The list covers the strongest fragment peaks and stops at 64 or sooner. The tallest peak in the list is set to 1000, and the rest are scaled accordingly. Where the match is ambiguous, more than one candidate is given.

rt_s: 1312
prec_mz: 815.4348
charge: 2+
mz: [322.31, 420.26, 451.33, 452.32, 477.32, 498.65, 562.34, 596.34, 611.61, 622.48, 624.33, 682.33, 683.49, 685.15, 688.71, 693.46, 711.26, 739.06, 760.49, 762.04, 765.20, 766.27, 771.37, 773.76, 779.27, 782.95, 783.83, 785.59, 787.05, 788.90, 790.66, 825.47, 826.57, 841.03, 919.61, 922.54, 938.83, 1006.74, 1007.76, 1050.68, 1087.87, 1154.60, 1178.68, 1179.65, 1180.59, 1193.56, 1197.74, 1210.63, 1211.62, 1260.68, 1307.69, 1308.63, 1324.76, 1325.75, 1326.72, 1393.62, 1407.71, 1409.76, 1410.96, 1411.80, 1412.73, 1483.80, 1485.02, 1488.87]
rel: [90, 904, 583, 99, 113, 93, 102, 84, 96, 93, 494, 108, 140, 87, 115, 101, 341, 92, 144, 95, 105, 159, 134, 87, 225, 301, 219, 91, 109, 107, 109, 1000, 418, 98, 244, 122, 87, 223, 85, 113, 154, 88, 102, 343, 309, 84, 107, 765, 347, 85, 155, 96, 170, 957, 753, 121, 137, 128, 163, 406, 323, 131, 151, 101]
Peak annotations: 451.33 [y1] | 919.61 [y5] | 1210.63 [y8] | 420.26 [b1] | 477.32 [b2] | 624.33 [b3] | 711.26 [b4] | 825.47 [b5] | 922.54 [b6] | 1050.68 [b7] | 1179.65 [b8] | 562.34 [y2-H2O] | 693.46 [b4-H2O] | 596.34 [a3] | 452.32 [y1 13C] | 826.57 [b5 13C] | 1180.59 [b8 13C] | 1211.62 [y8 13C]
Leading candidate: [+304.2054]-DGFSNPQEK[+304.2054]
Posterior probability: 0.99
Modifications: an iTRAQ 8-plex tag on the N-terminus and an iTRAQ 8-plex tag on K9 | Mass error: -4.2 ppm | Share of listed intensity explained: 46% | Backbone bonds with an ion: 8 of 8

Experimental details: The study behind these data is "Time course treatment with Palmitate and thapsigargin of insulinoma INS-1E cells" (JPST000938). organism=Rattus rattus. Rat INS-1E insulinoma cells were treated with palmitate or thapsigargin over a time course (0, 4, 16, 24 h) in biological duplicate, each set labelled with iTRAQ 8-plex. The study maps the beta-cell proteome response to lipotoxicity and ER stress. Sample conditions: material: INS-1E insulinoma cells; strain: INS-1E. Proteins were cut into peptides with trypsin. Fragmentation was carried out by CID, with LTQ Orbitrap Velos as the instrument. MS2 resolution: low (0.5 m/z tolerance).